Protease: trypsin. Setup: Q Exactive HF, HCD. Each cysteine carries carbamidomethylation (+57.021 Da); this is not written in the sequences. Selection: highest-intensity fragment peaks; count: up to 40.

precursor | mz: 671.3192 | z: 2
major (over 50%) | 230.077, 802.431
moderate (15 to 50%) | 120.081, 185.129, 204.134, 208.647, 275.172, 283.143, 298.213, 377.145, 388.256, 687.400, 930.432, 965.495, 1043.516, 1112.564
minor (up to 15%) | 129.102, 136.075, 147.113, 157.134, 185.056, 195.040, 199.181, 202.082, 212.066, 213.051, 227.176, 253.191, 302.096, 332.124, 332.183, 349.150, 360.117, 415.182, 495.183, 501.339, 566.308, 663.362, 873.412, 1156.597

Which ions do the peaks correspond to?
147.113: y1
204.134: y2
275.172: y3
388.256: y4
501.339: y5
687.400: y7
802.431: y8
965.495: y9
1112.564: y10
230.077: b2
377.145: b3
129.102: y1-18
212.066: b2-18
213.051: b2-17
360.117: b3-17
202.082: a2
349.150: a3
199.181: internal LL-28
227.176: internal LL
302.096: internal DGE
415.182: internal DGEL
120.081: immonium F
136.075: immonium Y

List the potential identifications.
DNFYDGELLAGK
Confidence: firm
Further peaks fit a co-eluting peptide: IAILGGSGSQFYK/2 at m/z 670.87, with b2 185.129, b3 298.213, y8 873.412, y9 930.432, y10 1043.516, y11 1156.597